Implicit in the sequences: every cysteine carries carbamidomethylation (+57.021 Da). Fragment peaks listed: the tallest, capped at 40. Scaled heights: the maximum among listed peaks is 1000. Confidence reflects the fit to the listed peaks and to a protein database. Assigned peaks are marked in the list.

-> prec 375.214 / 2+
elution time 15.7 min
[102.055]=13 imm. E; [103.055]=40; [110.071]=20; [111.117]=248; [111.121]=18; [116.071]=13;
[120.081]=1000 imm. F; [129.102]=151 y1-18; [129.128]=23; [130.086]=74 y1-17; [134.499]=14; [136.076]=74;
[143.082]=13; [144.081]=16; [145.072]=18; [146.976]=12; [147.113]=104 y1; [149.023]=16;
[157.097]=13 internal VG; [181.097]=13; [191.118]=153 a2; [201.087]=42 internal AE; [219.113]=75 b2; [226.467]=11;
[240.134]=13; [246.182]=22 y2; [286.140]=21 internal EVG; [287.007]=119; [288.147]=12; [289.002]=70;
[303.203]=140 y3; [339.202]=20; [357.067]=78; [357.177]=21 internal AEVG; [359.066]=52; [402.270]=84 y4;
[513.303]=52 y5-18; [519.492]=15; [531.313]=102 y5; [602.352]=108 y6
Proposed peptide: FAEVGVK, very strong, 99%
Calculated mass: 748.4119 Da
Protein match: Interferon-induced helicase C domain-containing protein 1 (Ifih1, Q8R5F7)
Position in protein: 744-750
Protein's organism: Mus musculus
Residues the ladder does not order: none

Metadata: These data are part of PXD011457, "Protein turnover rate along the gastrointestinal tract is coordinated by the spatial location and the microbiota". The sample was sourced from Mus musculus. The study measures protein turnover and expression of intestinal epithelial cell proteins in mice by in vivo stable isotope labelling over time. Five intestinal segments are compared, and germ-free mice are compared with conventionally raised mice. The sample: fraction: SAX fraction pH 3. The digestion used trypsin. For these spectra the fragmentation method was HCD.